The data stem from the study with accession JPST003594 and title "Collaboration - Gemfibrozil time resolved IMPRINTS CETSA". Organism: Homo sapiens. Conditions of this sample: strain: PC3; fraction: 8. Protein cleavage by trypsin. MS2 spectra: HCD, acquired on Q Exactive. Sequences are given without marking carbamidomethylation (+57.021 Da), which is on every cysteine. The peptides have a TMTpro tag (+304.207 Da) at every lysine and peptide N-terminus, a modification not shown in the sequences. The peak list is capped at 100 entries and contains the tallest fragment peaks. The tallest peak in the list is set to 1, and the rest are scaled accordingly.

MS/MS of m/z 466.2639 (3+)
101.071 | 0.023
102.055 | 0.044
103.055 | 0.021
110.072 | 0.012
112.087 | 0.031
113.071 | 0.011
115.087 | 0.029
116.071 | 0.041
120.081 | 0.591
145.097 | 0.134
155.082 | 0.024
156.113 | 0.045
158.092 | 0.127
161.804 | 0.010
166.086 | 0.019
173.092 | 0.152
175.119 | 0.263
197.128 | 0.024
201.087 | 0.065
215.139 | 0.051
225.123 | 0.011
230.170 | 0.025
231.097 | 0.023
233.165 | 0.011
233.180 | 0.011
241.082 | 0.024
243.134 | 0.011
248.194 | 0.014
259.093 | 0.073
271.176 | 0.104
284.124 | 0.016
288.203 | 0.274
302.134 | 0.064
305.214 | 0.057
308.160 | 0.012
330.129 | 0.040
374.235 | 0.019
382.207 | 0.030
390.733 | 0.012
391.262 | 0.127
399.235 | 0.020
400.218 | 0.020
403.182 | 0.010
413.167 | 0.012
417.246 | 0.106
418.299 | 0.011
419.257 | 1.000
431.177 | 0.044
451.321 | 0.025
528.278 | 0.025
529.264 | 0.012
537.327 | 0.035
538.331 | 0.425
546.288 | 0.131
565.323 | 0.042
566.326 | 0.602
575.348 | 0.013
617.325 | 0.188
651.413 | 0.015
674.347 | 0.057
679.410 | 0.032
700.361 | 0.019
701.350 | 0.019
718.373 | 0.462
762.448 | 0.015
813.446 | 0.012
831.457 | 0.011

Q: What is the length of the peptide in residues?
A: 9 amino acid residues.

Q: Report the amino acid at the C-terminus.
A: R, arginine.

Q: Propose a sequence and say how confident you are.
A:
#1 NFITAEELR | very strong, 99%

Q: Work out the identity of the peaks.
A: imm E = 102.06, imm R-NH3 = 112.09, imm F = 120.08, internal-TA-CO = 145.10, internal-TA-H2O = 155.08, y_1-NH3 = 158.09, internal-TA = 173.09, y_1 = 175.12, internal-IT-H2O = 197.13, internal-AE = 201.09, internal-IT = 215.14, internal-EL-H2O = 225.12, internal-EE-CO = 231.10, internal-EE-H2O = 241.08, internal-EL = 243.13, internal-EE = 259.09, y_2-NH3 = 271.18, internal-TAE-H2O = 284.12, y_2 = 288.20, internal-TAE = 302.13, intact tag = 305.21, internal-AEE = 330.13, a_1 = 391.26, y_3-H2O = 399.24, y_3-NH3 = 400.22, y_3 = 417.25, b_1 = 419.26, internal-TAEE = 431.18, y_4-H2O = 528.28, y_4-NH3 = 529.26, a_2 = 538.33, y_4 = 546.29, b_2 = 566.33, y_5 = 617.33, a_3 = 651.41, b_3 = 679.41, y_6-H2O = 700.36, y_6-NH3 = 701.35, y_6 = 718.37, b_4-H2O = 762.45, y_7-H2O = 813.45, y_7 = 831.46

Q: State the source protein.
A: Alpha-actinin-4 (ACTN4, O43707), residues 860 to 868.